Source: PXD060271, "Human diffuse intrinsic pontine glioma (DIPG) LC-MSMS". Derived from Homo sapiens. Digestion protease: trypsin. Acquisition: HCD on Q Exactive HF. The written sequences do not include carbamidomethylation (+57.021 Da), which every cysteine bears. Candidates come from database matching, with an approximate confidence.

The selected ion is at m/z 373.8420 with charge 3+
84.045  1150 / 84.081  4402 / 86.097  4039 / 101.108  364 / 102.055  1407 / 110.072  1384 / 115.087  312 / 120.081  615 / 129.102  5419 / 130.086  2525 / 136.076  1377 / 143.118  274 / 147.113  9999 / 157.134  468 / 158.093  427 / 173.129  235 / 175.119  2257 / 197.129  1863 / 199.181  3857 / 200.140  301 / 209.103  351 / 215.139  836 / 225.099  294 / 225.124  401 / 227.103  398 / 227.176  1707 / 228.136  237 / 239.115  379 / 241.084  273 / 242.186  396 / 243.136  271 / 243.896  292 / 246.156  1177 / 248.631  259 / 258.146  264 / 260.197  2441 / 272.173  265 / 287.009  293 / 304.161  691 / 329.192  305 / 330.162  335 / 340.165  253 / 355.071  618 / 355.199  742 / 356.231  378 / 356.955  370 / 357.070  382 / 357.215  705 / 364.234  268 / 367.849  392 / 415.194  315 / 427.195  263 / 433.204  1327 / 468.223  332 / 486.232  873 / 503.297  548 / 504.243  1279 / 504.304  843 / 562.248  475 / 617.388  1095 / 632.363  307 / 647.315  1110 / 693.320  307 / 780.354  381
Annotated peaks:
y1 +R 175.119
y2 +E 304.161
y3 +E 433.204
y5 +PY 693.320
y6 +S 780.354
b3 +TTH 340.165
b4 +S 427.195
y1-NH3 158.093
y3-H2O 415.194
immonium E-H2O 84.045
immonium E 102.055
immonium H 110.072
immonium Y 136.076
Candidates, best first:
1. TTHSPYEER | strong
PTMs: none
Chemical formula: C47H70N14O18
Monoisotopic mass: 1118.4993 Da
Precursor error: +4.4 ppm
Matched intensity: 17%
Bond coverage: 5 of 8